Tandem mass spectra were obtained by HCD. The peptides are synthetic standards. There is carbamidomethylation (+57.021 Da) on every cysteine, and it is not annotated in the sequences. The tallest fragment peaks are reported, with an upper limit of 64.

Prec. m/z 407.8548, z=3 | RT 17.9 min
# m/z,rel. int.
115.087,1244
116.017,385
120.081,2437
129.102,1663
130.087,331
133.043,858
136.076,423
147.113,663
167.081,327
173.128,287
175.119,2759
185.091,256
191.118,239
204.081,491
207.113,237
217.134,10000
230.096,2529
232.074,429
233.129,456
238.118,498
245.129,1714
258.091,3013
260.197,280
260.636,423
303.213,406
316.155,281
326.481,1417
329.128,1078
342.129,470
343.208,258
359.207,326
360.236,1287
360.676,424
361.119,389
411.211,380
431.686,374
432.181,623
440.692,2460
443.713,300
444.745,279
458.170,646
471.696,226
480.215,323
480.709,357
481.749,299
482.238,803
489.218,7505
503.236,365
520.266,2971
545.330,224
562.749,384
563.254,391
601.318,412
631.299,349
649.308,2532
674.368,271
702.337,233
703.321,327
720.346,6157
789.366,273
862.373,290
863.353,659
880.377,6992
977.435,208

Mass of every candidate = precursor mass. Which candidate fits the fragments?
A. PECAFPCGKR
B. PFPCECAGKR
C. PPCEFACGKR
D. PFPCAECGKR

Candidate D: PFPCAECGKR.

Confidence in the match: 99%
Labelled peaks: 217.134 -> a2, 489.218 -> y8²⁺, 880.377 -> y7, 720.346 -> y6, 258.091 -> internal PC, 520.266 -> y4, 175.119 -> y1, 649.308 -> y5, 230.096 -> internal PC-CO, 440.692 -> y7²⁺, 120.081 -> immonium F, 245.129 -> b2, 326.481 -> y8³⁺, 360.236 -> y3, 329.128 -> internal PCA, 133.043 -> immonium C(cam), 863.353 -> y7-NH3, 458.170 -> internal PCAE, 432.181 -> y7-NH3²⁺, 204.081 -> internal CA-CO, 232.074 -> internal CA, 360.676 -> y6²⁺, 260.636 -> y4²⁺, 303.213 -> y2, 563.254 -> y9²⁺+i, 361.119 -> internal CAE, 562.749 -> y9²⁺, 431.686 -> y7-H2O²⁺, 503.236 -> y4-NH3, 480.709 -> y8-NH3²⁺, 631.299 -> y5-H2O, 703.321 -> y6-NH3, 480.215 -> y8-H2O²⁺, 862.373 -> y7-H2O, 316.155 -> y5-H2O²⁺, 343.208 -> y3-NH3, 702.337 -> y6-H2O, 977.435 -> y8